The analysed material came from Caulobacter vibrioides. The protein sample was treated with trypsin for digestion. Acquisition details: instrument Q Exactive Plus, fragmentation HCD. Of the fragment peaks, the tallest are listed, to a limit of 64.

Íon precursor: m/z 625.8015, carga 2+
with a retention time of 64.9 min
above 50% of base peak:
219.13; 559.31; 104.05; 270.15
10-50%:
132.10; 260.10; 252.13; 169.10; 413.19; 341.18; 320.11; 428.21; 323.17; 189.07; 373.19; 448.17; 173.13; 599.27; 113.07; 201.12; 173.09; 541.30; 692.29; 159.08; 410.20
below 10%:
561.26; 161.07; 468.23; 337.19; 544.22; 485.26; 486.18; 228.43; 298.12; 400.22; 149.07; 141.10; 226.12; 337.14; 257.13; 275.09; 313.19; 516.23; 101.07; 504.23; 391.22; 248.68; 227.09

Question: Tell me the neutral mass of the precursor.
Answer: Multiplying (m/z − 1.00728) by 2 gives a neutral mass of 1249.588 Da.

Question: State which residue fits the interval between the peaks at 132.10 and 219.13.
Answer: The distance between the peaks is 87.03, which fits the residue mass of serine (S), 87.03.

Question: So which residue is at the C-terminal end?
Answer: It is leucine or isoleucine (L/I).

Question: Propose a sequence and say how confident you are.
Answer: GMMQLMPATASL 0.99

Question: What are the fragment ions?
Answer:
132.10 y1+
219.13 y2+
391.22 y4+
559.31 y6+
189.07 b2+
320.11 b3+
448.17 b4+
561.26 b5+
692.29 b6+
201.12 y2-H2O+
541.30 y6-H2O+
544.22 b5-NH3+
161.07 a2+
141.10 int PA-CO
159.08 int AS
169.10 int PA
173.09 int AT
252.13 int PAT-H2O
260.10 int MQ
270.15 int PAT
341.18 int PATA
373.19 int MQL
428.21 int PATAS
504.23 int MMQL
101.07 imm Q
104.05 imm M